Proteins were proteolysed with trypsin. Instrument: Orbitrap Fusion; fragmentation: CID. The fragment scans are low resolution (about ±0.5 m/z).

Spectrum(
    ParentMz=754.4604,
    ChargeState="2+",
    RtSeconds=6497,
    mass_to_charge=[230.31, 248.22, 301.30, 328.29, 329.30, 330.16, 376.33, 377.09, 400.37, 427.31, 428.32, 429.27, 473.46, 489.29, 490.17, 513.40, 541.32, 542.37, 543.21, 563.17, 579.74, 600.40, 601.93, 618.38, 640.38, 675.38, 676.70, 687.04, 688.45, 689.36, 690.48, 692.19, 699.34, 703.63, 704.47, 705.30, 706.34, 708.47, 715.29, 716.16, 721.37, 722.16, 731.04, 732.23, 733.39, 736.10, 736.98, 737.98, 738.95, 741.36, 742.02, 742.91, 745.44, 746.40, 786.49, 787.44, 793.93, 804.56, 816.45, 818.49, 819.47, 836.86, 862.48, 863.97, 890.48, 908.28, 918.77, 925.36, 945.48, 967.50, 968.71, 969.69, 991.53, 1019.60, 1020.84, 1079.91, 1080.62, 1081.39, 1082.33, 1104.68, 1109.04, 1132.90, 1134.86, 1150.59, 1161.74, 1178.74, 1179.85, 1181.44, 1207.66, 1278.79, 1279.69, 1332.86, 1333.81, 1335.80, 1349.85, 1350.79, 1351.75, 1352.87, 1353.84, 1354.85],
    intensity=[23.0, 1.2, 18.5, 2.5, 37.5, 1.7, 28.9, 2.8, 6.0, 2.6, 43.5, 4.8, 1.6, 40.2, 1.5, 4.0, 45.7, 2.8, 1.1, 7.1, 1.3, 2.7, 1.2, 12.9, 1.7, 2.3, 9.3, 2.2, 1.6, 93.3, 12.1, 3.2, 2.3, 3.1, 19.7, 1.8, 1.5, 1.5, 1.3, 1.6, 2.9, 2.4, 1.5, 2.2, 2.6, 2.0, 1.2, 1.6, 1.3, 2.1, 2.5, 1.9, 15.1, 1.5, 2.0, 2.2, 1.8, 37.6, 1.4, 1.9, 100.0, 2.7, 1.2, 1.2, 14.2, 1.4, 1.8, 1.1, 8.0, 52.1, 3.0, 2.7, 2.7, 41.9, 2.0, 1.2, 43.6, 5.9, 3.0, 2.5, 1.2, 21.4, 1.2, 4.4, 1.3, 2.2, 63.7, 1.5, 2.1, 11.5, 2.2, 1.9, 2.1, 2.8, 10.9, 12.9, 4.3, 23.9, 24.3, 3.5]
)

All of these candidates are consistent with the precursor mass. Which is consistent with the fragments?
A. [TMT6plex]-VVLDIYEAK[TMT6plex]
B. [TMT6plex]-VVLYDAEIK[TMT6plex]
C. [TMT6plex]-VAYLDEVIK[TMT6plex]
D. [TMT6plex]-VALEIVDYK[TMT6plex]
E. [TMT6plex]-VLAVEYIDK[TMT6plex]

[TMT6plex]-VVLYDAEIK[TMT6plex], candidate B. For the b and y ions, the match counts are 9 for A, 16 for B, 12 for C, 9 for D and 6 for E.

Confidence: 99%
Annotated peaks:
301.30,a1
329.30,b1
376.33,y1
400.37,a2
428.32,b2
429.27,b2+i
489.29,y2
490.17,y2+i
513.40,a3
541.32,b3
542.37,b3+i
600.40,y3-H2O
618.38,y3
689.36,y4
690.48,y4+i
704.47,b4
705.30,b4+i
745.44,precursor-H2O^2
787.44,y5-NH3
804.56,y5
819.47,b5
890.48,b6
967.50,y6
991.53,a7
1019.60,b7
1080.62,y7
1104.68,a8
1179.85,y8